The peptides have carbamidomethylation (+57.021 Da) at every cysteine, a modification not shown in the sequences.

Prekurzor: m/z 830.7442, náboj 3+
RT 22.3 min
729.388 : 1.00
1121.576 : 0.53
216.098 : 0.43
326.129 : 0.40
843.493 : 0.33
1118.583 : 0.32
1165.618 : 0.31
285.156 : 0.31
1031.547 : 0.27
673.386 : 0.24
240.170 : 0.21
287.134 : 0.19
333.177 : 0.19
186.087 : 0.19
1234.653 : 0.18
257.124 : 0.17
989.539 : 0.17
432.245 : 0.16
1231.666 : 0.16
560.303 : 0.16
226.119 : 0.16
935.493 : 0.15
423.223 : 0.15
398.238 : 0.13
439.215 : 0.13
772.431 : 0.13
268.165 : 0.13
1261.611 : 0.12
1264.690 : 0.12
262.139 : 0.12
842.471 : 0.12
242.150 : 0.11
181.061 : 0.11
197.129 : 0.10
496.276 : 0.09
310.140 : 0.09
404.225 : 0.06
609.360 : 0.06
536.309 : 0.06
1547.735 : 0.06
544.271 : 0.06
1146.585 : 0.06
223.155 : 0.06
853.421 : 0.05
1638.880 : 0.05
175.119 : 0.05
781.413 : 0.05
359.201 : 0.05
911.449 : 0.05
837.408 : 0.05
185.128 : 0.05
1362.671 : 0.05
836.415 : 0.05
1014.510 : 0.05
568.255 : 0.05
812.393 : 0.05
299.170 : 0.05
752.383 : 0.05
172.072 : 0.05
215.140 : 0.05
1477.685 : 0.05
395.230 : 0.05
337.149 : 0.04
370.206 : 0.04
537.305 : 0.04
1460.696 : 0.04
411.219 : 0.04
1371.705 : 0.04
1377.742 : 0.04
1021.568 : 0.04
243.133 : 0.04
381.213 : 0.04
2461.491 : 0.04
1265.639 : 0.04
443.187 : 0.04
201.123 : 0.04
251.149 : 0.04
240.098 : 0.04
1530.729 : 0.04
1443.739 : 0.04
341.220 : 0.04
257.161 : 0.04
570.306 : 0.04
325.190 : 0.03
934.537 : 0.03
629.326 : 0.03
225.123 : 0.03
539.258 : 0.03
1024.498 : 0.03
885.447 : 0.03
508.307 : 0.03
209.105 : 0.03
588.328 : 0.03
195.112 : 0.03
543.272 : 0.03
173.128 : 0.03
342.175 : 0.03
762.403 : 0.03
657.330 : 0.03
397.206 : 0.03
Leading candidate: SQASSLGQAIANTN[Deamidated]DGMGIIQVADK [0.98]
Modified residues: deamidation on N14 | Theoretical neutral mass: 2489.2068 Da | Intensity explained: 26% | Cleavages seen: 12 of 24 | Protein match: Flagellin A (flaA, P0A0S1) | Species: Helicobacter pylori | Measured neutral mass: 2489.211 Da
Annotated peaks: 216.098 b2; 257.124 int GQA; 262.139 y2; 287.134 b3; 299.170 int LGQ; 333.177 y3; 341.220 int IQV; 370.206 int LGQA; 432.245 y4; 443.187 b5-H2O; 543.272 y5-NH3; 560.303 y5; 673.386 y6; 812.393 b9-H2O; 843.493 y8; 1031.547 y10; 1146.585 y11; 1261.611 y12; 1547.735 y15

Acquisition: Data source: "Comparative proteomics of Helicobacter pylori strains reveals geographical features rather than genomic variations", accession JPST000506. Conditions of this sample: organism: Helicobacter pylori. Digested with trypsin.